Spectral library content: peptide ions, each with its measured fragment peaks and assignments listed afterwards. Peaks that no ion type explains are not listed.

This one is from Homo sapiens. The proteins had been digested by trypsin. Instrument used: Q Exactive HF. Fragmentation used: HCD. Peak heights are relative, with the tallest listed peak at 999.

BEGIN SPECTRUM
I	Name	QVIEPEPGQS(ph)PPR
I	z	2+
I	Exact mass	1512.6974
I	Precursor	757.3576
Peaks
    (175.1194 283) (y1)
    (200.1398 411) (a2)
    (210.1243 175) (b2-H2O)
    (227.1032 199) (internal EP)
    (228.1348 544) (b2)
    (243.1345 176) (internal IE)
    (323.2081 107) (b3-H2O)
    (324.1923 269) (b3-NH3)
    (341.2191 285) (b3)
    (369.2251 482) (y3)
    (409.6824 160) (y7^2+)
    (452.2510 221) (b4-H2O)
    (453.2346 70) (b4-NH3)
    (470.2620 209) (b4)
    (473.7413 74) (y9-H3PO4^2+)
    (522.7305 315) (y9^2+)
    (708.3721 365) (p-H3PO4^2+)
    (720.3807 216) (y7-H3PO4)
    (748.3525 362) (p-H2O^2+)
    (818.3566 538) (y7)
    (946.4762 597) (y9-H3PO4)
    (1044.4534 999) (y9)
    (1075.5170 95) (y10-H3PO4)
    (1155.4860 234) (y10-H2O)
    (1173.4984 85) (y10)
    (1188.6008 121) (y11-H3PO4)
    (1286.5786 279) (y11)
END SPECTRUM
Match probability: 99%

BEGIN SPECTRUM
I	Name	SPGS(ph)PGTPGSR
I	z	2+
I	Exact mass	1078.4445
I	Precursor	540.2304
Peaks
    (157.0975 224) (a2)
    (175.1192 80) (y1)
    (185.0924 191) (b2)
    (224.1032 175) (b3-H2O)
    (242.1137 78) (b3)
    (311.1353 668) (b4-H3PO4)
    (322.0801 67) (internal PGS(ph))
    (336.1775 52) (y7^2+)
    (370.6884 184) (y8-H3PO4^2+)
    (399.1991 319) (y4-NH3)
    (409.1125 58) (b4)
    (416.2257 454) (y4)
    (447.7258 124) (y10-H3PO4^2+)
    (487.7076 51) (y10-H2O^2+)
    (491.2425 999) (p-H3PO4^2+)
    (496.7140 341) (y10^2+)
    (517.2736 80) (y5)
    (531.2249 315) (p-H2O^2+)
    (566.2582 48) (b7-H3PO4)
    (574.2949 76) (y6)
    (646.2240 63) (b7-H2O)
    (653.3381 51) (y7-H2O)
    (671.3483 891) (y7)
    (740.3704 87) (y8-H3PO4)
    (797.3915 229) (y9-H3PO4)
    (895.3684 112) (y9)
END SPECTRUM
Match probability: 99%

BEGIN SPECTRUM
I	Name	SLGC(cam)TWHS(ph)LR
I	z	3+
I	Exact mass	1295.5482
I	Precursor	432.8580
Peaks
    (110.0719 46) (H immonium)
    (173.1288 999) (a2)
    (175.1195 82) (y1)
    (201.1236 140) (b2)
    (218.0596 85) (internal GC(cam))
    (288.2032 89) (y2)
    (301.0965 26) (internal GC(cam)T-H2O)
    (319.1077 57) (internal GC(cam)T)
    (357.2249 44) (y3-H3PO4)
    (391.2093 31) (y6-H3PO4^2+)
    (431.1927 31) (y6-H2O^2+)
    (440.1981 20) (y6^2+)
    (455.2017 34) (y3)
    (471.2255 47) (y7-H3PO4^2+)
    (494.2840 227) (y4-H3PO4)
    (499.7356 575) (y8-H3PO4^2+)
    (520.2140 40) (y7^2+)
    (548.7243 264) (y8^2+)
    (556.2785 27) (y9-H3PO4^2+)
    (592.2615 28) (y4)
    (605.2666 33) (y9^2+)
    (680.3632 126) (y5-H3PO4)
    (778.3406 45) (y5)
    (781.4106 84) (y6-H3PO4)
END SPECTRUM
Match probability: 99%

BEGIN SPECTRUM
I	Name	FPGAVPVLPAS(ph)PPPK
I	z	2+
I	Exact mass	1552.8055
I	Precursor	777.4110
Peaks
    (120.0813 68) (F immonium)
    (129.1026 207) (y1-H2O)
    (147.1132 86) (y1)
    (226.1190 187) (internal PGA)
    (226.1552 124) (y2-H2O)
    (244.1660 317) (y2)
    (302.1498 82) (b3)
    (325.1874 368) (internal PGAV)
    (341.2184 62) (y3)
    (345.1930 121) (a4)
    (373.1875 331) (b4)
    (438.2719 386) (y4)
    (444.2612 509) (a5)
    (472.2565 667) (b5)
    (541.7874 56) (y10^2+)
    (675.3842 73) (y7-H3PO4)
    (703.8771 65) (y14^2+)
    (728.4244 201) (p-H3PO4^2+)
    (773.3593 201) (y7)
    (781.4619 62) (b8)
    (886.4438 62) (y8)
    (984.5896 529) (y10-H3PO4)
    (1018.5760 87) (b11-H3PO4)
    (1082.5665 999) (y10)
    (1181.6317 70) (y11)
END SPECTRUM
Match probability: 99%

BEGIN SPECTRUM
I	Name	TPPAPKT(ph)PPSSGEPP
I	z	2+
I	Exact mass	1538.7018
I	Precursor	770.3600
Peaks
    (116.0711 50) (y1)
    (171.1132 70) (a2)
    (199.1082 53) (b2)
    (213.1238 999) (y2)
    (226.1554 14) (internal PK)
    (278.1505 11) (b3-H2O)
    (296.1603 14) (b3)
    (367.1981 51) (b4)
    (555.2417 36) (y6-H2O)
    (574.3352 15) (b6-H2O)
    (592.3451 17) (b6)
    (613.7772 16) (y12-H2O^2+)
    (615.3119 15) (b13-H3PO4^2+)
    (652.2946 14) (y7-H2O)
    (662.3035 21) (y13-H2O^2+)
    (663.8395 12) (b14-H3PO4^2+)
    (664.3015 20) (b13^2+)
    (671.3096 17) (y13^2+)
    (675.3839 79) (b7-H3PO4)
    (712.8290 24) (b14^2+)
    (719.8354 20) (y14^2+)
    (721.3693 12) (p-H3PO4^2+)
    (767.3589 60) (y8)
    (773.3612 12) (b7)
    (1173.5210 31) (y11)
    (1226.5474 23) (y12-H2O)
    (1229.6185 134) (b13-H3PO4)
    (1309.5853 39) (b13-H2O)
    (1327.5959 323) (b13)
    (1341.6118 44) (y13)
END SPECTRUM
Match probability: 99%